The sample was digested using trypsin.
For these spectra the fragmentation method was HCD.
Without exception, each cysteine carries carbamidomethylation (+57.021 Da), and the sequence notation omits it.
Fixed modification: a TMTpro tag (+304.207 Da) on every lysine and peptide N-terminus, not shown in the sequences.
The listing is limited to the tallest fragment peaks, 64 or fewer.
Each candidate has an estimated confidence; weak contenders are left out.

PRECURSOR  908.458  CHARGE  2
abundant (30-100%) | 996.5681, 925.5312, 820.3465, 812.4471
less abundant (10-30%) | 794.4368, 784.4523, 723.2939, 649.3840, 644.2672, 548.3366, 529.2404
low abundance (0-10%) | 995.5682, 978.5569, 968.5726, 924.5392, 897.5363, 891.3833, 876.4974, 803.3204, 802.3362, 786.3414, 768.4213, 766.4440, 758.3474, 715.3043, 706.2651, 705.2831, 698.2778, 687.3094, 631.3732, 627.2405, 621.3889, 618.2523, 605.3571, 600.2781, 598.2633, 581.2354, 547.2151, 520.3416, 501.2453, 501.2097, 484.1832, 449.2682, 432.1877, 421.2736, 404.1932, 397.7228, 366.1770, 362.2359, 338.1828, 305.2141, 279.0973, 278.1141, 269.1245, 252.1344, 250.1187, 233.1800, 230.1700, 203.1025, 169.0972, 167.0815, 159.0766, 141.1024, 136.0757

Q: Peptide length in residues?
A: Length: 15 residues.

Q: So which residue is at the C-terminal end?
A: Serine (S).

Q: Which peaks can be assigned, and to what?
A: y7 at 723.2939, y8 +P at 820.3465, y9 +A at 891.3833, b1 +G at 362.2359, b2 +S at 449.2682, b3 +V at 548.3366, b4 +T at 649.3840, b5 +Y at 812.4471, b6 +I at 925.5312, b7 +A at 996.5681, y2-H2O at 159.0766, y7-H2O at 705.2831, y7-NH3 at 706.2651, y8-H2O at 802.3362, y8-NH3 at 803.3204, b4-H2O at 631.3732, b5-H2O at 794.4368, b7-H2O at 978.5569, a2 at 421.2736, a3 at 520.3416, a4 at 621.3889, a5 at 784.4523, a6 at 897.5363, a7 at 968.5726, internal AP-CO at 141.1024, internal AP at 169.0972, internal NY-CO at 250.1187, internal PPG at 252.1344, internal PGN at 269.1245, internal NY at 278.1141, internal YD at 279.0973, internal PPGN at 366.1770, internal PGNY at 432.1877, internal PPGNY at 529.2404, internal PGNYD at 547.2151, internal PGNYDA at 618.2523, internal PPGNYD at 644.2672, immonium Y at 136.0757, intact tag at 305.2141

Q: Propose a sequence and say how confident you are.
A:
  GSVTYIAPPGNYDAS | 0.99

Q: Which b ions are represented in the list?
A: b1, b2, b3, b4, b5, b6 and b7.

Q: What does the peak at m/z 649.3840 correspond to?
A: m/z 649.3840 is due to b4, that is, the first 4 residues (GSVT), charge 1+.

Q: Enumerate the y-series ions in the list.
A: y7, y8 and y9.

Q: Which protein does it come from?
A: V-type proton ATPase catalytic subunit A (Atp6v1a, P50516), residues 174 to 188.